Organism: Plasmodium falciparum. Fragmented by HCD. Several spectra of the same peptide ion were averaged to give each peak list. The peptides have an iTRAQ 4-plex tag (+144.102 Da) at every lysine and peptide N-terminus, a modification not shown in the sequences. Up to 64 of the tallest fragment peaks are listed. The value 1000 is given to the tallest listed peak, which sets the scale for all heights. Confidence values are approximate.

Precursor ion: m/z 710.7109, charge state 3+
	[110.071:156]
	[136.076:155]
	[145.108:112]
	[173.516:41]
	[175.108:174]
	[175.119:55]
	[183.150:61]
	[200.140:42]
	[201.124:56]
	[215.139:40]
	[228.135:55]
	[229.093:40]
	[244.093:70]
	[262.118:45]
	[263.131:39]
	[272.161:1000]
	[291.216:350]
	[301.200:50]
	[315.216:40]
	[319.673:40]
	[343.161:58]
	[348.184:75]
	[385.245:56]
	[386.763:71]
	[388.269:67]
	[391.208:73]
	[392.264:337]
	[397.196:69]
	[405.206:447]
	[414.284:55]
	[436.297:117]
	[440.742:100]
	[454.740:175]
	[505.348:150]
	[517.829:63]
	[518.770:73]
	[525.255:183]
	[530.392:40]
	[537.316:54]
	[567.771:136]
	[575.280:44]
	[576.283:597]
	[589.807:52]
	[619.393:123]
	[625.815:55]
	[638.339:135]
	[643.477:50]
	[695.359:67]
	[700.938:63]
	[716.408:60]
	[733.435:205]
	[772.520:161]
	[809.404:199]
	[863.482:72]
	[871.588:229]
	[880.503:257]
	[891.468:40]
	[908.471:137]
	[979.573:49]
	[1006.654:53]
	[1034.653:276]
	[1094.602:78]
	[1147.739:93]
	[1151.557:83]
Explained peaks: 291.22 = y1 +K | 392.26 = y2 +T | 505.35 = y3 +L | 619.39 = y4 +N | 733.44 = y5 +N | 880.50 = y6 +F | 979.57 = y7 +V | 1094.60 = y8 +D | 397.20 = b2 +DH | 525.26 = b3 +Q | 263.13 = b3++ | 638.34 = b4 +L | 319.67 = b4++ | 695.36 = b5 +G | 348.18 = b5++ | 809.40 = b6 +N | 405.21 = b6++ | 908.47 = b7 +V | 454.74 = b7++ | 518.77 = b8++ +Q | 1151.56 = b9 +D | 576.28 = b9++ | 625.82 = b10++ +V | 716.41 = y5-NH3 | 863.48 = y6-NH3 | 567.77 = b9-NH3++ | 200.14 = internal VQ-CO | 215.14 = internal LT | 228.14 = internal VQ | 229.09 = internal NN | 244.09 = internal QD | 262.12 = internal FN | 343.16 = internal VQD | 110.07 = Imm-H | 145.11 = cleaved tag
Proposed peptides:
#1 DHQLGNVQDVFNNLTK (secure)
Modified residues: only the fixed ones; Elemental formula: C87[13C]6H148N26[15N]2O29; Calculated monoisotopic mass: 2129.1109 Da; Share of listed intensity explained: 59%; Cleavages seen: 14 of 15; Order not fixed by the main ion series: D1-H2